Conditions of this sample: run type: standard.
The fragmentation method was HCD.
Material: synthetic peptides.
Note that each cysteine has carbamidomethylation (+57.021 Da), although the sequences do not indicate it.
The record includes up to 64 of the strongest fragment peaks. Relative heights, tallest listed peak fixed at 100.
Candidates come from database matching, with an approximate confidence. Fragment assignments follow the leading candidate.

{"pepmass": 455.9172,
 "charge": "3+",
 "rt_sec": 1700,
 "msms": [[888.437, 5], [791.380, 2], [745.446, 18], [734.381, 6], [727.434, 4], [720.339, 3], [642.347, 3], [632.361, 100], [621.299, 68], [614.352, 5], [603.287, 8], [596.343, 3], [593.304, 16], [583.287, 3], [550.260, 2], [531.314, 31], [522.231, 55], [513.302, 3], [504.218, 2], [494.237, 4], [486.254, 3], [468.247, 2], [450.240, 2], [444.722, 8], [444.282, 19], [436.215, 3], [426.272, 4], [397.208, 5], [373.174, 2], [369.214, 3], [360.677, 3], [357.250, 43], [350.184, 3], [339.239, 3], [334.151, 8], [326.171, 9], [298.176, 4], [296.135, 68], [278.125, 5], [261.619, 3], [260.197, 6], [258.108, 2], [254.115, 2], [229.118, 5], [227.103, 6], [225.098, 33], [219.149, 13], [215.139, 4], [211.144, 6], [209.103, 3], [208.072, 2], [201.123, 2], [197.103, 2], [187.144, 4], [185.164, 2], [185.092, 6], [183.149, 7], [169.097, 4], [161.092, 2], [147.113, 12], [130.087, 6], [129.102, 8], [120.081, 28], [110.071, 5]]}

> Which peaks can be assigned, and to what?
ion	m/z
y1 +K	147.11
y2 +L	260.20
y3 +P	357.25
y4 +S	444.28
y5 +S	531.31
y6 +T	632.36
y7 +I	745.45
b2 +SH	225.10
b3 +A	296.14
b5 +PE	522.23
b5++	261.62
b6 +V	621.30
b7 +I	734.38
y1-H2O	129.10
y1-NH3	130.09
y3-H2O	339.24
y4-H2O	426.27
y5-H2O	513.30
y6-H2O	614.35
y7-H2O	727.43
b3-H2O	278.13
b5-H2O	504.22
b6-H2O	603.29
a2	197.10
a5	494.24
a6	593.30
precursor-NH3+++	450.24
int(AP)	169.10
int(PL-CO)	183.15
int(SP)	185.09
int(IT-CO)	187.14
int(EV-CO)	201.12
int(HA)	209.10
int(PL)	211.14
int(IT)	215.14
int(PE)	227.10
int(EV)	229.12
int(SPL)	298.18
int(PEV)	326.17
int(TSSP)	373.17
int(APEV)	397.21
H immonium	110.07

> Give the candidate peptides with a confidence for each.
SHAPEVITSSPLK
Estimated confidence: high, 99%
Other possibilities: none

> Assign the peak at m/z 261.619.
m/z: 261.619 | Ion: b5++ | Description: the first 5 residues (SHAPE), charge 2+